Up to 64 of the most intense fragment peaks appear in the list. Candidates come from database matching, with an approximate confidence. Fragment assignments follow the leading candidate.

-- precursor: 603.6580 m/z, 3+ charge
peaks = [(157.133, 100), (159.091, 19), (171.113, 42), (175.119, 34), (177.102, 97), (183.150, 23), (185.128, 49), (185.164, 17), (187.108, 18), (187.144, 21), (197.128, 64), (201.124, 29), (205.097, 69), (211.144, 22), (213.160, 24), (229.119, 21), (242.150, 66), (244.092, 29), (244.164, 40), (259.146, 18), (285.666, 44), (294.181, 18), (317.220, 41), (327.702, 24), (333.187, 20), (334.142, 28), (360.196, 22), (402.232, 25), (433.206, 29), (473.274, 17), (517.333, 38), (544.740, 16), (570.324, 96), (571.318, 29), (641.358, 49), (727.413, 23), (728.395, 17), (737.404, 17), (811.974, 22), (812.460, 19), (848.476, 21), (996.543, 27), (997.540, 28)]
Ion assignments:
y(2): 244.164
y(4): 402.232
y(5): 473.274
y(6): 570.324
y(6)^2+: 285.666
y(7): 641.358
b(2): 205.097
b(3): 334.142
b(4): 433.206
a(2): 177.102
Possible peptides:
- GFEVVGFYGVLAPAGTPK (0.90)
Molecular formula: C87H129N19O23
Precursor error: +0.7 ppm
Bonds covered: 8 of 17
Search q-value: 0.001
Source protein: Extra-cytoplasmatic solute receptor (bug, Q1LFC4)
Residues: 275-292
Taxon: Cupriavidus metallidurans
Observed mass: 1807.952 Da
Order not shown by the fragments: G1-F2, V5-L11, G15-T16, P17-K18

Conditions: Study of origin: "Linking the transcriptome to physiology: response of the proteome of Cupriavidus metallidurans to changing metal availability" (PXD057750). Organism(s): Cupriavidus metallidurans CH34. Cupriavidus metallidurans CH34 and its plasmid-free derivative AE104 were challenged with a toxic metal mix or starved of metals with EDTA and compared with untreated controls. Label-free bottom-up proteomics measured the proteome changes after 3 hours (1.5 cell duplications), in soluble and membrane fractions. Experimental condition: medium: Tris-buffered mineral salt medium with sodium gluconate. The digestion used trypsin. Fragment spectra were generated by HCD and measured on Orbitrap Exploris 480.